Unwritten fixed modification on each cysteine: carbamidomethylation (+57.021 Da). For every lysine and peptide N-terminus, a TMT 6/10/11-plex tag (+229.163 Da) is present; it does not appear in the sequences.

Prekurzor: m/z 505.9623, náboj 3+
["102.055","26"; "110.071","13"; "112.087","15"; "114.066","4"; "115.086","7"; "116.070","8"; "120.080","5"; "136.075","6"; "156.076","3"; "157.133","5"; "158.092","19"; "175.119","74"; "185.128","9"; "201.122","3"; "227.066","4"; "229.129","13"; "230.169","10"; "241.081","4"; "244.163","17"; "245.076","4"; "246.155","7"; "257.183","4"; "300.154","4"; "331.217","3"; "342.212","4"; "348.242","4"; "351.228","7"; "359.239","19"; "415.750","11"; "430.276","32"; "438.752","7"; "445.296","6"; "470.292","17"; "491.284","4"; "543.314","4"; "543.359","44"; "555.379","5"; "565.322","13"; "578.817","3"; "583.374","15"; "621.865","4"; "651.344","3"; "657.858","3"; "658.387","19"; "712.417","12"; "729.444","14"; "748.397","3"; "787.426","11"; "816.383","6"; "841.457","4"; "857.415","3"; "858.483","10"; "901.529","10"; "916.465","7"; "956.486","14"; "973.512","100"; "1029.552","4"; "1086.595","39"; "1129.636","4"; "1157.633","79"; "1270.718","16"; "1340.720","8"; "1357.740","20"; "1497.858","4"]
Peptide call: TRLEEDLALAR [high, 99%]
PTMs: only the fixed ones
Chemical formula: C62[13C]4H115N18[15N]O21
Precursor error: +2.1 ppm
Intensity explained: 78%
Cleavages seen: 10 of 10
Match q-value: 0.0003
Protein: Uncharacterized protein (NEMVEDRAFT_v1g220607, A7T0U4)
Protein's organism: Nematostella vectensis
Measured neutral mass: 1514.865 Da
Stretches of unproven order: none
Peak assignments: 102.055: Imm-E; 112.087: Imm-R-NH3; 157.133: internal LA-CO; 158.092: y1-NH3; 175.119: y1; 185.128: internal LA; 227.066: internal ED-H2O; 229.129: y2-NH3; 230.169: tag ion; 244.163: b2(2+); 245.076: internal ED; 246.155: y2; 300.154: internal DLA; 331.217: b1; 342.212: y3-NH3; 359.239: y3; 430.276: y4; 470.292: b2-NH3; 543.359: y5; 583.374: b3-NH3; 658.387: y6; 712.417: b4-NH3; 729.444: b4; 787.426: y7; 841.457: b5-NH3; 858.483: b5; 916.465: y8; 956.486: b6-NH3; 973.512: b6; 1029.552: y9; 1086.595: b7; 1129.636: a8; 1157.633: b8; 1270.718: b9

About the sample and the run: Source organism: Nematostella vectensis. Experimental condition: material: decellularized mesoglea (extracellular matrix). Digestion protease: trypsin. Data were collected on Q Exactive.